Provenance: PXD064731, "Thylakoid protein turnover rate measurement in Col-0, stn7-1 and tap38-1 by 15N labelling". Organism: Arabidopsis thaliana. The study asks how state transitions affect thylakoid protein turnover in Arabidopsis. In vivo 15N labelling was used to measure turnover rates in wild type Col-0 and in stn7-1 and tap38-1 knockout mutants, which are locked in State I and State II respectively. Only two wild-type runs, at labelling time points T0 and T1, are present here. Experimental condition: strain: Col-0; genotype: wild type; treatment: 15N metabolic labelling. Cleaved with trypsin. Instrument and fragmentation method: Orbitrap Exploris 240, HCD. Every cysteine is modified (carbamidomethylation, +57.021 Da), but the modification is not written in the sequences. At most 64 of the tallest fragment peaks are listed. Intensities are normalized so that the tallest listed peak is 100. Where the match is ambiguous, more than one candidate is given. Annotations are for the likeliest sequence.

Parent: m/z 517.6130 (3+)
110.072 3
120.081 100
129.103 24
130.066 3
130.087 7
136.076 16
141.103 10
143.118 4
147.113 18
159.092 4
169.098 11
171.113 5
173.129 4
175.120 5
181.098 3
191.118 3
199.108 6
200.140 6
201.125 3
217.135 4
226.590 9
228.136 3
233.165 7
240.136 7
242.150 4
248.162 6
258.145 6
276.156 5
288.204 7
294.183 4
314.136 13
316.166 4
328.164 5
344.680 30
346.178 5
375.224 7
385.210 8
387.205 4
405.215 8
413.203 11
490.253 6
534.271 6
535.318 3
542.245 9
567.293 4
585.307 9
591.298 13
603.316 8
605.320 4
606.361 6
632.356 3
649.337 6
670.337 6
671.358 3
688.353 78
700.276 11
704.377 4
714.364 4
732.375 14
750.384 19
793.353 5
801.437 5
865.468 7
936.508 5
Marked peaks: imm(F) (120.081), y1-H2O+ (129.103), y1-NH3+ (130.087), y1+ (147.113), internal-PT-CO (171.113), internal-PT-H2O (181.098), internal-PT (199.108), b2-H2O+ (240.136), b2+ (258.145), y2+ (276.156), internal-PTD (314.136), internal-FPT-H2O (328.164), y6++ (344.680), internal-FPT (346.178), y3+ (375.224), b3-H2O+ (387.205), b3+ (405.215), internal-PTDV (413.203), y4+ (490.253), internal-PTDVE (542.245), b5-H2O+ (585.307), y5+ (591.298), b5+ (603.316), y6-H2O+ (670.337), y6+ (688.353), b6-H2O+ (732.375), b6+ (750.384), y7+ (801.437)
Plausible peptides:
  EKFPTFLPTDVEK | confident, 99%
PTMs: none
Mass error: +9.2 ppm
Explained intensity: 68%
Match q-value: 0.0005
Observed mass: 1549.817 Da
Cleavage: one end was not made by the enzyme
Residues the ladder does not order: E1-K2, P4-T5